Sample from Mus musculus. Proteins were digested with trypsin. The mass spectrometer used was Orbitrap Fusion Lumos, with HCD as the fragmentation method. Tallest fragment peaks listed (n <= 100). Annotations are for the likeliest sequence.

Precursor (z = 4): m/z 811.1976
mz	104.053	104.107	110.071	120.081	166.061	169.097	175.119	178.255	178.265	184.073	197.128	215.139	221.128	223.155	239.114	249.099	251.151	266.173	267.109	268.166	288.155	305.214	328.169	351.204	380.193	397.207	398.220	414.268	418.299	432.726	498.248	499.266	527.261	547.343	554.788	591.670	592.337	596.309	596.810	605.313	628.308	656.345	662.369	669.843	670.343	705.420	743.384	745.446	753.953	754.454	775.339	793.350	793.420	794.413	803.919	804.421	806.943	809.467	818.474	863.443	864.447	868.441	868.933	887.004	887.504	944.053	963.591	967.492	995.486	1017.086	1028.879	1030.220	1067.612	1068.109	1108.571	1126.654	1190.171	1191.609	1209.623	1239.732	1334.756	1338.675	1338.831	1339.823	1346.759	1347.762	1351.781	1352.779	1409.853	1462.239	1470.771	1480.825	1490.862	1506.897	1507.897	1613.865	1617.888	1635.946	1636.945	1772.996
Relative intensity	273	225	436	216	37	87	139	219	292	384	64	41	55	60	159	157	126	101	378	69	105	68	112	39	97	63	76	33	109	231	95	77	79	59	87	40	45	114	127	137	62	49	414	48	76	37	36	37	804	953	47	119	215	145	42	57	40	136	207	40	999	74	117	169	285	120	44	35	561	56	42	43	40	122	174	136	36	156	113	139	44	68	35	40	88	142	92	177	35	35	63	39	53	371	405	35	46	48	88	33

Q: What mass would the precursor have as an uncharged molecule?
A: 3240.761 Da, found by subtracting 1.00728 from the m/z and multiplying the difference by 4.

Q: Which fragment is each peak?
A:
y1+: 175.119
y5+: 963.591
y6+: 1126.654
y7+: 1239.732
y9+: 1409.853
y9++: 705.420
y10+: 1506.897
y10++: 753.953
y11+: 1635.946
y11++: 818.474
y12+: 1772.996
y12++: 887.004
y12+++: 591.670
y14++: 1017.086
y15++: 1067.612
b1+: 418.299
b2+: 547.343
b3+: 662.369
b5+: 864.447
b6+: 995.486
b7+: 1108.571
b8+: 1209.623
b11++: 803.919
b12++: 868.441
y10-NH3++: 745.446
y11-H2O++: 809.467
b8-H2O+: 1191.609
b9-H2O+: 1338.675
a6+: 967.492
precursor-NH3++++: 806.943
internal-PA: 169.097
internal-LT-H2O: 197.128
internal-LT: 215.139
internal-LH-CO: 223.155
internal-HE-CO: 239.114
internal-HE-H2O: 249.099
internal-LH: 251.151
internal-HE: 267.109
internal-PAV: 268.166
internal-LHE: 380.193
internal-EPAV: 397.207
internal-FLH: 398.220
internal-TFLH: 499.266
internal-FLHE: 527.261
immonium M: 104.053
immonium H: 110.071
immonium F: 120.081
whole tag: 305.214
y10++ iso1: 754.454
b11++ iso1: 804.421
y12++ iso1: 887.504
y10+ iso1: 1507.897
y11+ iso1: 1636.945

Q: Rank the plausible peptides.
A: (+304.21)-IEDMAMLTFLHEPAVLYNLK(+304.21)ER
Posterior probability: 0.99
Alternative assignments: none found

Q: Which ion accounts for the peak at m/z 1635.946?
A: The signal at m/z 1635.946 corresponds to y11+, namely the last 11 residues (EPAVLYNLKER), charge 1+.